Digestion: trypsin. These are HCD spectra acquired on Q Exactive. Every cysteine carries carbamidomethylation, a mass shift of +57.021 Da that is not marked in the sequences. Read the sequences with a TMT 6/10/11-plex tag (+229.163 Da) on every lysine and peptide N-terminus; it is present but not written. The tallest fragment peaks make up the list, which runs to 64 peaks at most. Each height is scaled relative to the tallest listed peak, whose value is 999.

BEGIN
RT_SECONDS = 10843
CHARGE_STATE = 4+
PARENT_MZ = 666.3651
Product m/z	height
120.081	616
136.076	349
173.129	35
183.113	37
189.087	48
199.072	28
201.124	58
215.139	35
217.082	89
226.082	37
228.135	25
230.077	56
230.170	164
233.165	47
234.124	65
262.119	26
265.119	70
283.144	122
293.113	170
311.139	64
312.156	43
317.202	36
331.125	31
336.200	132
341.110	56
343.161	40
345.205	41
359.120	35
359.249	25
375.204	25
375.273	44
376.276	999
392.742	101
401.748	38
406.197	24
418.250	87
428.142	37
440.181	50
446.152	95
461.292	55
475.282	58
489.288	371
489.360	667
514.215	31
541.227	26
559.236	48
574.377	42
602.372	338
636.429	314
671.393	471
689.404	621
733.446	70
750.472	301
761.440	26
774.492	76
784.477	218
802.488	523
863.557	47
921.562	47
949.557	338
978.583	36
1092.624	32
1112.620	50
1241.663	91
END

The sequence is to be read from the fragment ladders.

Precursor (4+) at m/z 666.3651: neutral mass 2661.431 Da.

For the y series, read from the C-terminus and start from water plus a proton (19.018):
y1 376.276: +357.258 = K(+229.16)
y2 489.360: +113.084 = L/I
y3 636.429: +147.069 = F
y4 750.472: +114.043 = N
y5 863.557: +113.085 = L/I
y6 978.583: +115.026 = D
y7 1092.624: +114.041 = N
End of the y ladder to MH+: 1569.81 = a stretch that the mass alone does not identify

b ions in order from the N-terminus, measured from a proton (1.007):
b1 317.202: +316.195 = S with the terminal +229.16
b2 418.250: +101.048 = T
b3 489.288: +71.038 = A
b4 602.372: +113.084 = L/I
b5 689.404: +87.032 = S
b6 802.488: +113.084 = L/I
b7 949.557: +147.069 = F
b8 1112.620: +163.063 = Y
b9 1241.663: +129.043 = E

The complement of y 1092.624 lies 329.16 from b 1241.663: a stretch that the mass alone does not identify

These steps get as far as STALSLFYE<329.16>NDLNFLK, leaving the gaps open. I and L are not distinguished.

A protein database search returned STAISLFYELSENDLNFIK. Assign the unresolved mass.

Gap 329.16 -> LSE (329.159)
Whole peptide: calculated 2661.431 Da, measured 2661.431.

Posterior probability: 99%
Assigned peaks: 120.081 immonium F, 136.076 immonium Y, 173.129 int(IS-CO), 183.113 int(IS-H2O), 189.087 int(SE-CO), 199.072 int(SE-H2O), 201.124 int(IS), 217.082 int(SE), 228.135 int(LN), 230.077 int(ND), 230.170 tag ion, 234.124 int(NF-CO), 262.119 int(NF), 265.119 int(YE-CO), 283.144 int(FY-CO), 293.113 int(YE), 311.139 int(FY), 317.202 b1, 331.125 int(SEN), 341.110 int(END-H2O), 343.161 int(NDL), 359.120 int(END), 359.249 y1-NH3, 375.204 int(LNF), 376.276 y1, 406.197 int(YEL), 418.250 b2, 440.181 int(FYE), 446.152 int(SEND), 461.292 a3, 489.288 b3, 489.360 y2, 574.377 a4, 602.372 b4, 636.429 y3, 671.393 b5-H2O, 689.404 b5, 733.446 y4-NH3, 750.472 y4, 774.492 a6, 784.477 b6-H2O, 802.488 b6, 863.557 y5, 921.562 a7, 949.557 b7, 978.583 y6, 1092.624 y7, 1112.620 b8, 1241.663 b9